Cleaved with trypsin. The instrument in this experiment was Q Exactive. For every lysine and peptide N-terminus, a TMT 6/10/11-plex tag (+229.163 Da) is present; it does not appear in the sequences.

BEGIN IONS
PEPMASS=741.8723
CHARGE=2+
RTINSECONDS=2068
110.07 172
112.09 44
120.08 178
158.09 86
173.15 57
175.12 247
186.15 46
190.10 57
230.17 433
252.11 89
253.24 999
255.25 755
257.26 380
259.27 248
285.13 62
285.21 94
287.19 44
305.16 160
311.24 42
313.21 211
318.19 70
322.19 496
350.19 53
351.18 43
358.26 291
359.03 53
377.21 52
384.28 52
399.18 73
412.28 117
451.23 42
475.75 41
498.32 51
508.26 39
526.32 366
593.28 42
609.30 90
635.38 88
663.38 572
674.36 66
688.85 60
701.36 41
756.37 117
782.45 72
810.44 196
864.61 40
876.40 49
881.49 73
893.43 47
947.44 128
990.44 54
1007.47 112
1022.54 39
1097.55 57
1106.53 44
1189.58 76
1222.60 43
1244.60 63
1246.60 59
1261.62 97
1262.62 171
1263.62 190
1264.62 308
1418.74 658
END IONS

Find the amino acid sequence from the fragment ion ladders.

Converting the precursor at m/z 741.8723 (2+) to neutral mass gives 1481.730 Da.

We read the y series from the C-terminus, starting from water plus a proton (19.018):
y1 175.12: +156.10 = R
y2 322.19: +147.07 = F
y3 451.23: +129.04 = E
y5 609.30: +158.07 = a gap that could be A + S, or G + T
y6 756.37: +147.07 = F
y7 893.43: +137.06 = H
y8 1007.47: +114.04 = N
y9 1106.53: +99.06 = V
Mass difference, last y ion to MH+: 376.21 = M(+15.99) with the terminal +229.16

Together the steps give M(ox)VNHF<158.07>EFR, with each open stretch written as its mass.

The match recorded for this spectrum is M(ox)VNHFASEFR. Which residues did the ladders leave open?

- AS: calculated 158.069, observed 158.07
The whole peptide comes to 1481.729 Da, against 1481.730 measured.

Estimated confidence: 99%
Ion assignments: 175.12 y1 | 322.19 y2 | 451.23 y3 | 609.30 y5 | 756.37 y6 | 893.43 y7 | 1007.47 y8 | 1106.53 y9 | 377.21 b1 | 158.09 y1-NH3 | 305.16 y2-NH3 | 876.40 y7-NH3 | 990.44 y8-NH3 | 412.28 b2-CH4SO | 526.32 b3-CH4SO | 663.38 b4-CH4SO | 810.44 b5-CH4SO | 881.49 b6-CH4SO | 1097.55 b8-CH4SO | 110.07 immonium H | 112.09 immonium R-NH3 | 120.08 immonium F | 230.17 intact tag